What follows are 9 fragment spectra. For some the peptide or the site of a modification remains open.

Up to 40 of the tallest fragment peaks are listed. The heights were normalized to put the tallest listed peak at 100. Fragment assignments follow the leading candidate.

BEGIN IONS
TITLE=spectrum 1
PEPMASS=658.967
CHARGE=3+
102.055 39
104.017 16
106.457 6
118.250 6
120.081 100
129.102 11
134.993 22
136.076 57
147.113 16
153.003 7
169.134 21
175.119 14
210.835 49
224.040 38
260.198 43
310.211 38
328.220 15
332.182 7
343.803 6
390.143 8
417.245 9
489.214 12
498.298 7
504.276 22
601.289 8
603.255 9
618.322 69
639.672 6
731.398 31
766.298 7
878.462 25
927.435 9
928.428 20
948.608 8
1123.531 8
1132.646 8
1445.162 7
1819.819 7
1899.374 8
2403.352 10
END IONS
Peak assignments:
102.06 → imm E
120.08 → imm F
136.08 → imm Y
175.12 → y1+
390.14 → b3+
417.25 → y3+
489.21 → b4+
504.28 → y4+
601.29 → y5-NH3+
603.26 → b5+
618.32 → y5+
731.40 → y6+
878.46 → y7+
Candidate: C[+71.0371]TNVNYSDEFINSLER
Confidence: very likely
Alternatives: none in contention

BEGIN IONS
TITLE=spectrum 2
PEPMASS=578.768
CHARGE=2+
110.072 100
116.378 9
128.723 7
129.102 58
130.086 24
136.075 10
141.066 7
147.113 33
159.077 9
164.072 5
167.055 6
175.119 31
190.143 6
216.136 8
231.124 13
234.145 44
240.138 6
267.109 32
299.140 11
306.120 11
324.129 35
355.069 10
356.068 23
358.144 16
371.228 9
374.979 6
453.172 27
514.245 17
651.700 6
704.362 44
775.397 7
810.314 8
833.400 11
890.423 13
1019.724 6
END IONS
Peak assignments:
110.07 → imm H
129.10 → y1-H2O+
130.09 → y1-NH3+
147.11 → y1+
159.08 → a2+
216.14 → y2-H2O+
234.15 → y2+
267.11 → EH internal
306.12 → b3-H2O+
324.13 → b3+
358.14 → EPM internal
453.17 → b4+
704.36 → y6+
810.31 → b7+
833.40 → y7+
Candidate: GEHEPMEISK
Confidence: near certain
Alternatives: none in contention

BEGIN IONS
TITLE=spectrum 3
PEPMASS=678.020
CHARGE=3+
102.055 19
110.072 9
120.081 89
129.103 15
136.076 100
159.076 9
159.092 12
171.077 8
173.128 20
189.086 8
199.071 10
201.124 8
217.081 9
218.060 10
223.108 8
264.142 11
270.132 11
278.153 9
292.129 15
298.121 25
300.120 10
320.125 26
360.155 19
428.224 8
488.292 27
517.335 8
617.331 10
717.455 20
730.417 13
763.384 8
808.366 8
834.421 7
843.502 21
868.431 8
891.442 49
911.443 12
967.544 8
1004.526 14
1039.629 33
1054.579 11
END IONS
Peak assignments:
102.06 → imm E
129.10 → y1-H2O+
159.08 → b2+
763.38 → y7+
834.42 → y8+
891.44 → y9+
911.44 → b10-H2O+
1004.53 → y10+
Candidate: ASEAGADIITVLGATDDATIK
Confidence: very likely
Alternatives: none in contention

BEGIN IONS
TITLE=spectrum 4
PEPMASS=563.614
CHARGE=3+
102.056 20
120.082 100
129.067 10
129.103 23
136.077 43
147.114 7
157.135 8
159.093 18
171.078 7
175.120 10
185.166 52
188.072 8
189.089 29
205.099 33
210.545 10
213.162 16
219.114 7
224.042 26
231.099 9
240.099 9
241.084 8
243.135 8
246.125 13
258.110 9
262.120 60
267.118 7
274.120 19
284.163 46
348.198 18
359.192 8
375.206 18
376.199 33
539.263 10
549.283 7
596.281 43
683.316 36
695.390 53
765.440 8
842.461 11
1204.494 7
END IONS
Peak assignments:
102.06 → a1+
120.08 → imm F
129.10 → y1-H2O+
147.11 → y1+
231.10 → a2+
241.08 → b2-H2O+
284.16 → PVS internal
348.20 → y6++
695.39 → y6+
842.46 → y7+
Candidate: EELEQFAFPVSHQK
Confidence: toss-up
Alternatives: none in contention

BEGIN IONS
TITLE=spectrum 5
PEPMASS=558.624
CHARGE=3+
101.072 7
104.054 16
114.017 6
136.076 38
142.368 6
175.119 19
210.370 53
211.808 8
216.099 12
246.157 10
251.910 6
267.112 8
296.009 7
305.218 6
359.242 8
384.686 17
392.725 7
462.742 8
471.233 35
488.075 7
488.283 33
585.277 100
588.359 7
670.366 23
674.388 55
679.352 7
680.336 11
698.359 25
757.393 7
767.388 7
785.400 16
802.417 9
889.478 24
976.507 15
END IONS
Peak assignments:
101.07 → imm Q
175.12 → y1+
216.10 → SQ internal
246.16 → y2+
359.24 → y3+
384.69 → b7-NH3++
392.73 → y7-H2O++
471.23 → b4+
488.28 → y4+
585.28 → b5+
670.37 → a6+
674.39 → y6+
698.36 → b6+
757.39 → a7+
767.39 → b7-H2O+
785.40 → b7+
889.48 → y8+
976.51 → y9+
Candidate: RNAENISSQSVEIAR
Confidence: near certain
Alternatives: none in contention

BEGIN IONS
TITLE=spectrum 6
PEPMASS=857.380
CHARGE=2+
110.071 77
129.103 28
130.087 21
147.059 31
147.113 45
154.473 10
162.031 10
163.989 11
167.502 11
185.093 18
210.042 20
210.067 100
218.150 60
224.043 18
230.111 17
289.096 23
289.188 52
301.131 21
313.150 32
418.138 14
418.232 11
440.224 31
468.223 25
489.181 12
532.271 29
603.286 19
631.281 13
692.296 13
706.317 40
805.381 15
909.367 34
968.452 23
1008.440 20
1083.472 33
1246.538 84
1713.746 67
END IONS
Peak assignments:
110.07 → imm H
129.10 → y1-H2O+
130.09 → y1-NH3+
147.11 → y1+
218.15 → y2+
230.11 → b3+
289.10 → C[+71.0371]N internal
289.19 → y3+
301.13 → HY internal
313.15 → b4-H2O+
418.14 → C[+71.0371]NE internal
418.23 → y4+
440.22 → a5+
468.22 → b5+
532.27 → y5+
603.29 → a6+
631.28 → b6+
692.30 → y11++
706.32 → y6+
805.38 → y7+
909.37 → b8+
968.45 → y8+
1008.44 → b9+
1083.47 → y9+
1246.54 → y10+
1713.75 → precursor+
Candidate: GATTHYDYVC[+71.0371]NEAAK
Confidence: very likely
Alternatives: none in contention

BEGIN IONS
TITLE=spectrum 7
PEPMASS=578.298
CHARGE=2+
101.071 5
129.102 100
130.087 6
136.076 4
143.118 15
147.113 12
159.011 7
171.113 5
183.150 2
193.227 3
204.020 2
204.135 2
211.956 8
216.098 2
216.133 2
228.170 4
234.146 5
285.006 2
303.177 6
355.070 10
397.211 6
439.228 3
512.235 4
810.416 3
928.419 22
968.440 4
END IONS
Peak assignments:
129.10 → y1-H2O+
130.09 → y1-NH3+
136.08 → imm Y
147.11 → y1+
216.13 → y2-H2O+
228.17 → b2+
234.15 → y2+
397.21 → y3+
512.24 → y4+
928.42 → y8+
Candidate: VKSDTIDYSK
Confidence: near certain
Alternatives: none in contention

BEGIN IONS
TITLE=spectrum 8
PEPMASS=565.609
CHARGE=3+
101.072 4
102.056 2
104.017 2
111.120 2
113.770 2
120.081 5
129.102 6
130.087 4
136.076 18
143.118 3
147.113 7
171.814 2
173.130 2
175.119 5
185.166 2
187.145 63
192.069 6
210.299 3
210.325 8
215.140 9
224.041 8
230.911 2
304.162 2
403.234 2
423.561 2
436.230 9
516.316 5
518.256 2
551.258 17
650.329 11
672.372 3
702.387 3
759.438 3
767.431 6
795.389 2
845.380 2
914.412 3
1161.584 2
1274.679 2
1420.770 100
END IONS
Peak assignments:
120.08 → imm F
136.08 → imm Y
175.12 → y1+
187.15 → a2+
215.14 → b2+
436.23 → y3+
551.26 → y4+
650.33 → y5+
845.38 → b8+
Candidate: LTHTGDGYSLVDFNR
Confidence: very likely
Alternatives: none in contention

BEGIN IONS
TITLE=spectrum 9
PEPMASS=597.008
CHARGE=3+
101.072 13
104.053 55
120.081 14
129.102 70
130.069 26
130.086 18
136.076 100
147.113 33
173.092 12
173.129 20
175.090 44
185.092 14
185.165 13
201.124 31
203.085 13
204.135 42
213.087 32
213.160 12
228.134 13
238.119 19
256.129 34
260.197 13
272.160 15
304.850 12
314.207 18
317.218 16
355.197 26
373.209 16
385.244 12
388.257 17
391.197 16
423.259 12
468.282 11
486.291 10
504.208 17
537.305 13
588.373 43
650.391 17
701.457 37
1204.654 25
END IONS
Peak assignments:
101.07 → imm Q
129.10 → y1-H2O+
130.09 → y1-NH3+
136.08 → imm Y
147.11 → y1+
173.09 → b2+
173.13 → TV-CO internal
185.09 → PD-CO internal
185.17 → VI-CO internal
201.12 → TV internal
204.14 → y2+
213.09 → PD internal
213.16 → VI internal
256.13 → b3-H2O+
272.16 → SLA internal
314.21 → TVI internal
317.22 → y3+
355.20 → b4-H2O+
373.21 → b4+
385.24 → LSLA internal
388.26 → y4+
468.28 → b5-H2O+
486.29 → b5+
504.21 → PDYQ internal
588.37 → y6+
701.46 → y7+
1204.65 → y11+
Candidate: ATTVIVPDYQLSLAIGK
Confidence: near certain
Alternatives: none in contention

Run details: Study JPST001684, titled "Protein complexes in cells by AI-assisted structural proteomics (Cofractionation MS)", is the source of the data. Sample from Bacillus subtilis subsp. subtilis str. 168. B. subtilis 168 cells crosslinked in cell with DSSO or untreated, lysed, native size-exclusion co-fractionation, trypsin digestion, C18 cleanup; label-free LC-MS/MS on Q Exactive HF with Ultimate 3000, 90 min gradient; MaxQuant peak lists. The peptides come from proteins digested with trypsin.